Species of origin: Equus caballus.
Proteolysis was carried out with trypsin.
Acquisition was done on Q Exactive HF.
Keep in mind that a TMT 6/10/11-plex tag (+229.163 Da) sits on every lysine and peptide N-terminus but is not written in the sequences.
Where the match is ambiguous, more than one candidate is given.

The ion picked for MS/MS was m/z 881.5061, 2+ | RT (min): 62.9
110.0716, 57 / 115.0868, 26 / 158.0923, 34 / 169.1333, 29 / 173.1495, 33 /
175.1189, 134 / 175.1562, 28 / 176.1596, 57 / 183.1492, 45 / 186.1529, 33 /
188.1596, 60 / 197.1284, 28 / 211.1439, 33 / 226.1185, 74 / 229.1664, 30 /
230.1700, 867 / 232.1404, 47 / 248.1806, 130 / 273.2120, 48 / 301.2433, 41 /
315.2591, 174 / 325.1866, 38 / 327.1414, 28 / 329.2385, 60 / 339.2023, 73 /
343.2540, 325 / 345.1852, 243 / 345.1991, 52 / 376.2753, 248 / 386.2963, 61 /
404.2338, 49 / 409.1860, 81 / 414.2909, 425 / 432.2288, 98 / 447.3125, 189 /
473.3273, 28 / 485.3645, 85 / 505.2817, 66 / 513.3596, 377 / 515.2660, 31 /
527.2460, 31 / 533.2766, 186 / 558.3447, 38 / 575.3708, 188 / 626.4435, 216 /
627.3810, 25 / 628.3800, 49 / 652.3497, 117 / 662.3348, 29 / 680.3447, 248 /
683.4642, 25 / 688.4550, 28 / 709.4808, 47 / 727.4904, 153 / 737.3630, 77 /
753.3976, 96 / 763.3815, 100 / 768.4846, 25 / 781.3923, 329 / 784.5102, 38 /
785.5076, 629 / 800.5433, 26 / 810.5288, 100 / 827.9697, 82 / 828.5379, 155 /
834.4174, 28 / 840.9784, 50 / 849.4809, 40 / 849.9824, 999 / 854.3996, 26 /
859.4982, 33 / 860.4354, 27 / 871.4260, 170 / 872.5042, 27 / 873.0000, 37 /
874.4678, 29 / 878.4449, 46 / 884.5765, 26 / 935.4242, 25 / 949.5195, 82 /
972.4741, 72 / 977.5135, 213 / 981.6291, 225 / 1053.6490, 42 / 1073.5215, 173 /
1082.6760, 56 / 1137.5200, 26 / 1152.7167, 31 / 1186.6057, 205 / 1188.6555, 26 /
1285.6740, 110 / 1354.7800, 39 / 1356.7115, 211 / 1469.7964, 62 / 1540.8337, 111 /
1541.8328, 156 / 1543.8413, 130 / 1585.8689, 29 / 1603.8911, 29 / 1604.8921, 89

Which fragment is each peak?
y1 376.2753, y2 447.3125, y3 575.3708, y4 688.4550, y5 785.5076, y6 884.5765, y7 981.6291, y8 1082.6760, b1 345.1991, b2 432.2288, b3 533.2766, b4 680.3447, b5 781.3923, b6 878.4449, b7 977.5135, y3-NH3 558.3447, y5-NH3 768.4846, b3-H2O 515.2660, b4-H2O 662.3348, b5-H2O 763.3815, b6-H2O 860.4354, a2 404.2338, a3 505.2817, a4 652.3497, a5 753.3976, a7 949.5195, parent-H2O^2 872.5042, parent-NH3^2 873.0000, int. PIQ 339.2023, whole tag 230.1700

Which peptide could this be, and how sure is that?
DSTFTPVPIQAK, probability 0.99

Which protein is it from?
Angiotensinogen (AGT, F6W4R2), residues 80 to 91.

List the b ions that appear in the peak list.
b1, b2, b3, b4, b5, b6 and b7.

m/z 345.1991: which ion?
That's b1 at m/z 345.1991, in other words the first residue (D), charge 1+.